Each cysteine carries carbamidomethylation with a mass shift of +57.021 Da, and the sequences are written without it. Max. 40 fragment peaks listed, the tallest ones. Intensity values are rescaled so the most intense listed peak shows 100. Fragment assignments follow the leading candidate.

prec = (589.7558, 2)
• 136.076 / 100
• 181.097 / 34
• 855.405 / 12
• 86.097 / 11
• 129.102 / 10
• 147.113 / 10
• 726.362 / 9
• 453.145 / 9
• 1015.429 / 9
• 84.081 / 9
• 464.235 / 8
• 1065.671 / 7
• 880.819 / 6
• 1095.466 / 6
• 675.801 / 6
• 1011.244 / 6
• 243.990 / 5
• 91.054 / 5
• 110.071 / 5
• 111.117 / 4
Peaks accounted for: 147.113 y1 | 464.235 y4 | 726.362 y6 | 855.405 y7 | 1015.429 y8 | 453.145 b3 | 129.102 y1-18 | 84.081 immonium K-17 | 136.076 immonium Y
Ranking:
* YCEYVSTEK (99%)
Mods: only the fixed ones
Precursor error: +0.8 ppm

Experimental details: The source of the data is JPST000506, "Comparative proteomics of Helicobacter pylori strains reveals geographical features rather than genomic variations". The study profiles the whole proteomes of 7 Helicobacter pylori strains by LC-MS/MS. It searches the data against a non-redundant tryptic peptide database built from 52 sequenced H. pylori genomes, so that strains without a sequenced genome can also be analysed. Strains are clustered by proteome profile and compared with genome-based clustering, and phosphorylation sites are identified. Sample details: organism: Helicobacter pylori. Digested with trypsin.